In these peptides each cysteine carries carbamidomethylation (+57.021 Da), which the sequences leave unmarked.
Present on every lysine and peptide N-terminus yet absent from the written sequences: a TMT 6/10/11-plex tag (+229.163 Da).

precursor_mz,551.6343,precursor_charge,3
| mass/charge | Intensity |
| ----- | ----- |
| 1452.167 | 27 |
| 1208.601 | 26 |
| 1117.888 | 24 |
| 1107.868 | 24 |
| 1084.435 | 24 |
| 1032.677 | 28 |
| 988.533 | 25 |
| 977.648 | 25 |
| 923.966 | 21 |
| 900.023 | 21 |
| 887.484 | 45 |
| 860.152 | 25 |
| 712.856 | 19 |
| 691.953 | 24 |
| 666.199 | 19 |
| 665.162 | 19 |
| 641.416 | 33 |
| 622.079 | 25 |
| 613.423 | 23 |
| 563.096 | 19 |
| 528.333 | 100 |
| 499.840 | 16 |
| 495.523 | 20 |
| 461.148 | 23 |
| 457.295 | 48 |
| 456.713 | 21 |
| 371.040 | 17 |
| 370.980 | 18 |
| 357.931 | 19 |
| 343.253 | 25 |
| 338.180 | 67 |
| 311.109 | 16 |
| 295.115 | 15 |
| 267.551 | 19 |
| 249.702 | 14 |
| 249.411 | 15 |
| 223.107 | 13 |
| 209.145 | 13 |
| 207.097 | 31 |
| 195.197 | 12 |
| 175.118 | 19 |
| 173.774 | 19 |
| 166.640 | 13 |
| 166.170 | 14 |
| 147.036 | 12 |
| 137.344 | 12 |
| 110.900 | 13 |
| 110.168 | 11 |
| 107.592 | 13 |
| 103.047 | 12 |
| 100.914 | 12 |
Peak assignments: y1+ = 175.118, y2+ = 338.180, b1+ = 343.253, b2+ = 457.295, b3+ = 528.333, b4+ = 641.416, b6+ = 887.484, b7+ = 988.533, a4+ = 613.423
Proposed peptides:
#1 INAIMDTLVDYR - 99%
Chemical formula: C70[13C]4H122N17[15N]O22S
Monoisotopic mass: 1651.8806 Da
Intensity explained: 33%
Bond coverage: 8 of 11
Residues whose order the peaks leave open: M5-D6, L8-D10

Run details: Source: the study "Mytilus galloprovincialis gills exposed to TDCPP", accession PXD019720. Sample: Mytilus galloprovincialis. The sample was digested using trypsin. Acquisition was done on LTQ Orbitrap Elite.